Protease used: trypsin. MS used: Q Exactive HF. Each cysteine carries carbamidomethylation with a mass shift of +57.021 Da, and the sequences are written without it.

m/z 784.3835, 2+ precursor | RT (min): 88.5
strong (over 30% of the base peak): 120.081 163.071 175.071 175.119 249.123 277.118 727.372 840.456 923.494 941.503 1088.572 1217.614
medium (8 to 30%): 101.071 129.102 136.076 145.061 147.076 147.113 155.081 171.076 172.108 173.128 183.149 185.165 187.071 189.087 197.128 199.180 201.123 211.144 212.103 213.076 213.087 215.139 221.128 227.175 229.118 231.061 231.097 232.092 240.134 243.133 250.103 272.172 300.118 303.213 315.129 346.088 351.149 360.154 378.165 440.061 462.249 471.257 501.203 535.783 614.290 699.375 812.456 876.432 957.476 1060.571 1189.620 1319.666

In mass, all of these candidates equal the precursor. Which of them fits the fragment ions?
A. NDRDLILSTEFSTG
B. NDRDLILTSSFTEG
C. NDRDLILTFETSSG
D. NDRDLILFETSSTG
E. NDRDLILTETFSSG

NDRDLILTFETSSG (C). Matched b and y ions by option: 4 for A, 6 for B, 11 for C, 6 for D and 9 for E.

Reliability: 99%
Annotated peaks: imm F at 120.081 | b7 at 840.456 | b8 at 941.503 | b6 at 727.372 | b10 at 1217.614 | b9 at 1088.572 | y2 at 163.071 | internal TF at 249.123 | b8-H2O at 923.494 | internal SS at 175.071 | internal FE at 277.118 | internal ET-H2O at 213.087 | internal TFE-H2O at 360.154 | internal TFE at 378.165 | internal LT-H2O at 197.128 | internal LT at 215.139 | y3 at 250.103 | b5 at 614.290 | internal TS at 189.087 | internal TF-CO at 221.128 | b8-H2O++ at 462.249 | internal DL-CO at 201.123 | a10 at 1189.620 | a9 at 1060.571 | internal LI-CO at 199.180 | a6 at 699.375 | internal SS-CO at 147.076 | internal TS-H2O at 171.076 | y3-H2O at 232.092 | b9-H2O++ at 535.783 | a7 at 812.456 | b4 at 501.203 | internal LI at 227.175 | internal DL at 229.118 | y2-H2O at 145.061 | b8++ at 471.257 | y4 at 351.149 | internal ET at 231.097